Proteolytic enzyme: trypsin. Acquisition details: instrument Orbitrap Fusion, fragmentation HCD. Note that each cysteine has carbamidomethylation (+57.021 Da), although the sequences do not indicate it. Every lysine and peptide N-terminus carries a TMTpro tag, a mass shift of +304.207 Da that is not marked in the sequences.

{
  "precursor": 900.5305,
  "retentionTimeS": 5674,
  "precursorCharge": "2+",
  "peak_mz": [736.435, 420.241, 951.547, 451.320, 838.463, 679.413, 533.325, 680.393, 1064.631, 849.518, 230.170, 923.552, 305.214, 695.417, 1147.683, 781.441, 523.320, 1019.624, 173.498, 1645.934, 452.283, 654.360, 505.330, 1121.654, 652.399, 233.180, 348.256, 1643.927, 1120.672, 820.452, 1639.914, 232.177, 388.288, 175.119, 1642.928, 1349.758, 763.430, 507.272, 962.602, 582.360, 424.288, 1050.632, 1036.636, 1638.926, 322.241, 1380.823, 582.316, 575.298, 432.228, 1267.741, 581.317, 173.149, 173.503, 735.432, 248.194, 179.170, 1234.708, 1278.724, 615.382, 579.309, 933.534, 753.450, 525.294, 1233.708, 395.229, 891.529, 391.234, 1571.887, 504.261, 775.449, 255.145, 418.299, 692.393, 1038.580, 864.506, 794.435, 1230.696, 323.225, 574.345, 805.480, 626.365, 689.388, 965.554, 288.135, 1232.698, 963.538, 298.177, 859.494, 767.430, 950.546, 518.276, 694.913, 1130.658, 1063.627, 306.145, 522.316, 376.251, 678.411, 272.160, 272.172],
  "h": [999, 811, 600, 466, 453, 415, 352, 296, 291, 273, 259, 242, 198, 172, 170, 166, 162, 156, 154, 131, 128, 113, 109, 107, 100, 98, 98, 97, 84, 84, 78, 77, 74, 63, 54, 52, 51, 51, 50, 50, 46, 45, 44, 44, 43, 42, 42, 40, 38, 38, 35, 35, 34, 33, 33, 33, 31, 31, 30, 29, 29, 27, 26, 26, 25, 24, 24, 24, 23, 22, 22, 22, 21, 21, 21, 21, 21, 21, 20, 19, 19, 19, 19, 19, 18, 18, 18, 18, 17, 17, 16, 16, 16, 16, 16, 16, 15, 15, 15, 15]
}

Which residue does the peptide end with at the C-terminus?
K (lysine).

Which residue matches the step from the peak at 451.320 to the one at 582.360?
That is a gap of 131.040, so it matches methionine (M) (residue mass 131.040).

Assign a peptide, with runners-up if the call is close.
1. DIFTGLIGPMK, 0.99

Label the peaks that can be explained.
451.320 (y1) | 582.360 (y2) | 679.413 (y3) | 736.435 (y4) | 849.518 (y5) | 962.602 (y6) | 1019.624 (y7) | 1120.672 (y8) | 1267.741 (y9) | 1380.823 (y10) | 420.241 (b1) | 533.325 (b2) | 680.393 (b3) | 781.441 (b4) | 838.463 (b5) | 951.547 (b6) | 1064.631 (b7) | 1121.654 (b8) | 763.430 (b4-H2O) | 820.452 (b5-H2O) | 933.534 (b6-H2O) | 505.330 (a2) | 652.399 (a3) | 753.450 (a4) | 923.552 (a6) | 1036.636 (a7) | 891.529 (prec-H2O^2+) | 272.160 (internal-TGL) | 288.135 (internal-FTG-H2O) | 306.145 (internal-FTG) | 305.214 (tag ion)

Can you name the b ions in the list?
b1, b2, b3, b4, b5, b6, b7 and b8.

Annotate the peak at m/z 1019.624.
m/z 1019.624 is labelled y7, which refers to the last 7 residues (GLIGPMK), charge 1+.

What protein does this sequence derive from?
Ceruloplasmin (Cp, P13635), residues 542 to 552.

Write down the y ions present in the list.
y1, y2, y3, y4, y5, y6, y7, y8, y9 and y10.